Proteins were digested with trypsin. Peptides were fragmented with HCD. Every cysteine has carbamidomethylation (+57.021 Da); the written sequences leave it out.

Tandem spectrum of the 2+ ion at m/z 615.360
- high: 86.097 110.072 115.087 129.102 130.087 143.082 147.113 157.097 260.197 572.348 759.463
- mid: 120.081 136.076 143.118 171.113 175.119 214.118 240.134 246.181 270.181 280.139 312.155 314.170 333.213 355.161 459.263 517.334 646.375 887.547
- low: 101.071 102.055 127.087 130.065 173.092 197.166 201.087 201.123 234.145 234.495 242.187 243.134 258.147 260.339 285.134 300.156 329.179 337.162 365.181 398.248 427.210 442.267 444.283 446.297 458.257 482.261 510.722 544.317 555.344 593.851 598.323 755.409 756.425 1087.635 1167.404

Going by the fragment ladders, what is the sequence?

Precursor (2+) at m/z 615.360: neutral mass 1228.705 Da.

y ions: C-terminus first, starting mass water plus a proton (19.018):
y1 147.113: +128.095 = K
y2 246.181: +99.068 = V
y3 333.213: +87.032 = S
y4 446.297: +113.084 = L/I
y5 517.334: +71.037 = A
y6 646.375: +129.041 = E
y7 759.463: +113.088 = L/I
y8 887.547: +128.084 = K
y10 1087.635: +200.088 = tentatively A + E, order unknown
What is left from the last y ion to MH+: 142.08 = tentatively A + A

Starting from a proton (1.007), the b series reads from the N-terminus:
b ion 143.082: +142.075 = tentatively A + A
b ion 214.118: +71.036 = A

Given the precursor mass, the b ion at 214.118 and the y ion at 887.547 break bonds that are 129.06 apart: E

These steps get as far as [142.075]AEKLEALSVK, leaving the gaps open. Each L may be isoleucine.

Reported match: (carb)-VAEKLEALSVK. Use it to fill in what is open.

(carb)-V accounts for the 142.075 gap (calc. 142.074).
The peptide's calculated mass is 1228.703 Da.

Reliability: 99%
Peak identities: immonium L/I 86.097; immonium E 102.055; a1 115.087; y1-H2O 129.102; y1-NH3 130.087; b1 143.082; y1 147.113; AE-CO internal 173.092; AE internal 201.087; LS internal 201.123; b2 214.118; EK-H2O internal 240.134; KL internal 242.187; LE internal 243.134; y2 246.181; EK internal 258.147; LEA internal 314.170; AEK internal 329.179; y3 333.213; AEKL internal 442.267; y8^2 444.283; y4 446.297; y5 517.334; y10^2 544.317; y6 646.375; y7 759.463; y8 887.547; y10 1087.635